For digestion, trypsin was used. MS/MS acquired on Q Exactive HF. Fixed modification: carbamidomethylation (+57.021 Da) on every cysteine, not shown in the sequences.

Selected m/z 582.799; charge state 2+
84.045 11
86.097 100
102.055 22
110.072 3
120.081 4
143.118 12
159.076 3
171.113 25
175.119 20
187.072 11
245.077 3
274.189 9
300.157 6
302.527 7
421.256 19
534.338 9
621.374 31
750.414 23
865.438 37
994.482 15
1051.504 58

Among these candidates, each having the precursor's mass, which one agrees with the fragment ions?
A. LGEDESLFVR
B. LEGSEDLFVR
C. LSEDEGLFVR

A fits best. Matched b and y ions stand at 11 for A, 7 for B and 5 for C.

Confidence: confident
Explained peaks: 175.119 is y(1) +R | 274.189 is y(2) +V | 421.256 is y(3) +F | 534.338 is y(4) +L | 621.374 is y(5) +S | 750.414 is y(6) +E | 865.438 is y(7) +D | 994.482 is y(8) +E | 1051.504 is y(9) +G | 171.113 is b(2) +LG | 300.157 is b(3) +E | 143.118 is a(2) | 159.076 is int(GE-CO) | 187.072 is int(GE) | 245.077 is int(ED) | 84.045 is imm. E-H2O | 86.097 is imm. L/I | 102.055 is imm. E | 120.081 is imm. F